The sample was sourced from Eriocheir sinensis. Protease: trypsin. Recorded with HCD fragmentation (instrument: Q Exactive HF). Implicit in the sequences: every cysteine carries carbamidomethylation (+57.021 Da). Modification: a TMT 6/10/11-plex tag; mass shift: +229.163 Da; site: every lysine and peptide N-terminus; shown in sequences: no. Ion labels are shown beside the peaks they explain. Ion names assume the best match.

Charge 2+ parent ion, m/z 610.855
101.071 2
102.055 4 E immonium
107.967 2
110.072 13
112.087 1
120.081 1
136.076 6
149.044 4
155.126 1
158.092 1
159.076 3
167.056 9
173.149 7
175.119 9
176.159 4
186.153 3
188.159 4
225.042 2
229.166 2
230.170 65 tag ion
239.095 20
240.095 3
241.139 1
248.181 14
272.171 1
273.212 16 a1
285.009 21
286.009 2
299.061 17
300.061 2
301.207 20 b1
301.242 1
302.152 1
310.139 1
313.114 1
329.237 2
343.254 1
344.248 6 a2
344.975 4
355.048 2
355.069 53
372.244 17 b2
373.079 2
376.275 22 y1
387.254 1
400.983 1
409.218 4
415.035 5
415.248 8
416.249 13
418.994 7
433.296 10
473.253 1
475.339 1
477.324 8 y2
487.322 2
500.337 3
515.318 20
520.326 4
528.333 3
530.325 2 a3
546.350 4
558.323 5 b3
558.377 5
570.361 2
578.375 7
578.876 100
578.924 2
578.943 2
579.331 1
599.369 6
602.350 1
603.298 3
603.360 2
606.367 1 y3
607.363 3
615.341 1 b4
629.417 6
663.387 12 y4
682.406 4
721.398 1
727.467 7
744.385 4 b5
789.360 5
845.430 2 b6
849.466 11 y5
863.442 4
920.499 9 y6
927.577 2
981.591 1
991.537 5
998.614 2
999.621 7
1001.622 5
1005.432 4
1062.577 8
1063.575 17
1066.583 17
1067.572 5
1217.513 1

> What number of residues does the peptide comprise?
Number of residues: 7.

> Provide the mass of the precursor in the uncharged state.
1219.695 Da, from (m/z − 1.00728) × 2.

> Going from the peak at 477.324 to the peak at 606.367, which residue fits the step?
The two peaks differ by 129.043; this matches glutamate (E), residue mass 129.043.

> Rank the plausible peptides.
AAWGETK, very high, 99%

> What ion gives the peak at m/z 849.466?
mz=849.466; ion=y5; description=the last 5 residues (WGETK), charge 1+

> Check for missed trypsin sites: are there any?
It has none.

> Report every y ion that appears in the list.
y1, y2, y3, y4, y5 and y6.

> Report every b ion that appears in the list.
b1, b2, b3, b4, b5 and b6.